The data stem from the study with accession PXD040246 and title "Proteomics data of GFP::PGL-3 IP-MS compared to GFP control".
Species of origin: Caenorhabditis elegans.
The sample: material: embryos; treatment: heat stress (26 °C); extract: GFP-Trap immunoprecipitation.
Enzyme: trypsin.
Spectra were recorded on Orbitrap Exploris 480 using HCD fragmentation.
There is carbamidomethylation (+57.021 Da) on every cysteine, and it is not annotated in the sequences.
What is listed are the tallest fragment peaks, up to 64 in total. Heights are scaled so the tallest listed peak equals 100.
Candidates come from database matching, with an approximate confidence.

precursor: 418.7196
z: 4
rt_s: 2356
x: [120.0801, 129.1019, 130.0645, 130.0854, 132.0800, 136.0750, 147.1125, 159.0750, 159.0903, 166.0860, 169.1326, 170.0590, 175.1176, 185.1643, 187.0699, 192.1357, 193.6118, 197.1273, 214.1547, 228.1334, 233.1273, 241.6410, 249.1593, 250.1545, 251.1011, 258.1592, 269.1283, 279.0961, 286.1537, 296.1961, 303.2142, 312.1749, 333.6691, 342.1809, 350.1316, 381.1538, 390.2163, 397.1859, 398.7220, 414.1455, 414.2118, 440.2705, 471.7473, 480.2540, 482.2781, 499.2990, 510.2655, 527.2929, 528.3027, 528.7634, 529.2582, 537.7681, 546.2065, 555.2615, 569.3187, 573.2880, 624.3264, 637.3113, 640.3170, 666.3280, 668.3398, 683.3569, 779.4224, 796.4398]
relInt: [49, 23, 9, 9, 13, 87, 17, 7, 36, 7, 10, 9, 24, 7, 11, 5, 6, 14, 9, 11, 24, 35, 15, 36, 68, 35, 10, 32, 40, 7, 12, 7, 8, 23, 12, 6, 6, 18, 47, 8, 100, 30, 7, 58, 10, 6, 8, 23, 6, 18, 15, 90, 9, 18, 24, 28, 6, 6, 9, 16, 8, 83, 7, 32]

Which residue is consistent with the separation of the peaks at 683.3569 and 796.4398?
Gap: 113.0829 | Match: leucine or isoleucine (L/I) | Residue mass: 113.0841

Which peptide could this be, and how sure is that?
{"WVQIADYINEHRK": "99%"}

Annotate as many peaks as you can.
y1-18 129.1019
y1-17 130.0854
Imm-Y 136.0750
y1 147.1125
int. AD-28 159.0750
Imm-W 159.0903
int. AD 187.0699
int. VQ 228.1334
int. DY-28 251.1011
a2 258.1592
int. DY 279.0961
b2 286.1537
y2 303.2142
y5-17(2+) 333.6691
y5(2+) 342.1809
int. ADY 350.1316
b3-17 397.1859
y6(2+) 398.7220
b3 414.2118
y3 440.2705
y7-17(2+) 471.7473
y7(2+) 480.2540
a4 499.2990
b4-17 510.2655
b4 527.2929
y8-18(2+) 528.7634
y8-17(2+) 529.2582
y8(2+) 537.7681
y4 569.3187
y9(2+) 573.2880
y5-17 666.3280
y5 683.3569
y6 796.4398

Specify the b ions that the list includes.
b2, b3 and b4.

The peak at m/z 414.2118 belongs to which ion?
The peak at m/z 414.2118 comes from b3, that is, the first 3 residues (WVQ), charge 1+.

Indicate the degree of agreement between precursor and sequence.
With a calculated m/z of 418.7205, the error comes to -2.1 ppm.

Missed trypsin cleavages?
1, on the C-terminal side of R12.